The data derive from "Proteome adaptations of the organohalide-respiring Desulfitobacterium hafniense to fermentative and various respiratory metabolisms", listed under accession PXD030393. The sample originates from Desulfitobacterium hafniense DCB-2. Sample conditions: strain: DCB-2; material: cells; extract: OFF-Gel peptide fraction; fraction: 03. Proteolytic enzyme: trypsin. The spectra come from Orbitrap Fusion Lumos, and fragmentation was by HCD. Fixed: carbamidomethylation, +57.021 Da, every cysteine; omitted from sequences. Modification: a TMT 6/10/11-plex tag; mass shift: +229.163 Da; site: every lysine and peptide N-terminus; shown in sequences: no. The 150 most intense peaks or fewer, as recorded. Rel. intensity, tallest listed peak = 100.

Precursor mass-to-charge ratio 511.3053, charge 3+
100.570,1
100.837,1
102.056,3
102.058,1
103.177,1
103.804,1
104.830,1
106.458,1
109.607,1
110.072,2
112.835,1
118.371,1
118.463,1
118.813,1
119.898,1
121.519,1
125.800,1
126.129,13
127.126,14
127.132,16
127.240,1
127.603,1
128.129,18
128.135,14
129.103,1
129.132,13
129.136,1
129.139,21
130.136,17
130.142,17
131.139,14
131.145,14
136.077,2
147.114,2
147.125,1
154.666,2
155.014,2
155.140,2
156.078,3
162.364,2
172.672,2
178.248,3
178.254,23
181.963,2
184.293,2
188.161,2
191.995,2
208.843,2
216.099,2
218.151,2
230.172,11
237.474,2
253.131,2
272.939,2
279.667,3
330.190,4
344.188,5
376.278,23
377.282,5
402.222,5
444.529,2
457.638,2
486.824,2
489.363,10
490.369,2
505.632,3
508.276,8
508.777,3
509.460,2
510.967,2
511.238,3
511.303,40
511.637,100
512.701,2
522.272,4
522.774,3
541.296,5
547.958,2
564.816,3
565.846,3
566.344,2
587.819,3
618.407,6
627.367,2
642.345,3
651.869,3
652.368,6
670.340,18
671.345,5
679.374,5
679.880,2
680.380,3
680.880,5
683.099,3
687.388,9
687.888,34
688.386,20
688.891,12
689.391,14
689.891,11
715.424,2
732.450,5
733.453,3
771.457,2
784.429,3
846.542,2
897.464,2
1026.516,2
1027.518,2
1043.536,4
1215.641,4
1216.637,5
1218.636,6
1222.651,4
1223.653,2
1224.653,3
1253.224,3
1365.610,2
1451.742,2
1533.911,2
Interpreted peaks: 102.056 (imm E), 126.129 (reporter), 127.126 (reporter), 127.132 (reporter), 128.129 (reporter), 128.135 (reporter), 129.132 (reporter), 129.136 (reporter), 129.139 (reporter), 130.136 (reporter), 130.142 (reporter), 131.139 (reporter), 131.145 (reporter), 230.172 (tag ion), 279.667 (b3²⁺), 344.188 (b4²⁺), 376.278 (y1), 377.282 (y1 iso1), 402.222 (b2), 489.363 (y2), 490.369 (y2 iso1), 505.632 (precursor-NH3³⁺), 511.303 (precursor³⁺), 522.272 (b7²⁺), 522.774 (b7²⁺ iso1), 541.296 (b3-NH3), 565.846 (y7²⁺), 566.344 (y7²⁺ iso1), 618.407 (y3), 670.340 (b4-NH3), 671.345 (b4-NH3 iso1), 715.424 (y4-NH3), 732.450 (y4), 733.453 (y4 iso1), 897.464 (b6-NH3), 1026.516 (b7-NH3), 1027.518 (b7-NH3 iso1), 1043.536 (b7)
Ranked matches:
1. GDREINEIK: 99%
Chemical formula: C60[13C]8H116N16[15N]2O21 | Calculated monoisotopic mass: 1530.8772 Da | Precursor error: +11.0 ppm | Explained intensity: 47% | Cleavages seen: 7 of 8 | Organism: Desulfitobacterium hafniense | Neutral mass: 1530.894 Da